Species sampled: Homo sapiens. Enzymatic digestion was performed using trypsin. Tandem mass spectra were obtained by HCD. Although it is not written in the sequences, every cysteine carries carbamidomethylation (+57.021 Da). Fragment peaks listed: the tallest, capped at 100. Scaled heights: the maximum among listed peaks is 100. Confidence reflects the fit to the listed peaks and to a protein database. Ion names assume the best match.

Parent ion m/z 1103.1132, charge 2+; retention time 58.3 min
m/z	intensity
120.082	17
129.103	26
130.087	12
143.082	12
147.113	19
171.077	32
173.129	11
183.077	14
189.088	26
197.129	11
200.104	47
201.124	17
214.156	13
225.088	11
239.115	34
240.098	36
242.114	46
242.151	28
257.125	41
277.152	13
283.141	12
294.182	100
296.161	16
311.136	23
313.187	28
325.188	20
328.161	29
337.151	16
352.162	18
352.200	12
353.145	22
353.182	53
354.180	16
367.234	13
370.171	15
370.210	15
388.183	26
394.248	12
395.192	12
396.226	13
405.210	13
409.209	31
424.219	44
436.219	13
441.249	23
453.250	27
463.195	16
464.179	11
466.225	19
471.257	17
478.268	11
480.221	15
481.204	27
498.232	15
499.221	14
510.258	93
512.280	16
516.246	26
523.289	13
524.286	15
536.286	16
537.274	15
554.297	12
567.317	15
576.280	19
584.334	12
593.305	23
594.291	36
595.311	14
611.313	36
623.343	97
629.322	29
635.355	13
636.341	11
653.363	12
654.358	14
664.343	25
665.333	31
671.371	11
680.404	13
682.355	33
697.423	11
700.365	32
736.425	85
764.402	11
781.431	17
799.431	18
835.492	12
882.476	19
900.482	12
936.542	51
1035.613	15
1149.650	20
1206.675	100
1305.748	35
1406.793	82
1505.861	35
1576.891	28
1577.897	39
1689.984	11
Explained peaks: 120.082 Imm-F, 129.103 y1-H2O, 130.087 y1-NH3, 147.113 y1, 171.077 b2-H2O, 173.129 int VT-CO, 189.088 b2, 200.104 int AQ, 201.124 int VT, 214.156 int QL-CO, 242.114 b3-H2O, 242.151 int QL, 257.125 int QQ, 277.152 y2-NH3, 294.182 y2, 313.187 int QLA, 328.161 int AQQ, 370.171 b4-H2O, 370.210 int QQL, 388.183 b4, 409.209 y3, 441.249 int AQQL, 498.232 b5-H2O, 499.221 b5-NH3, 510.258 y4, 516.246 b5, 611.313 b6-H2O, 623.343 y5, 629.322 b6, 682.355 b7-H2O, 700.365 b7, 736.425 y6, 799.431 b8, 835.492 y7, 882.476 b9-H2O, 900.482 b9, 936.542 y8, 1035.613 y9, 1149.650 y10, 1206.675 y11, 1305.748 y12, 1406.793 y13, 1505.861 y14, 1576.891 y15, 1577.897 y15+i, 1689.984 y16
Peptide candidates:
* STAQQLAVTVGNVTVIITDFK | 99%
Mods: none; Bonds covered: 18 of 20; Protein's organism: Homo sapiens; Stretches of unproven order: S1-T2, A3-Q4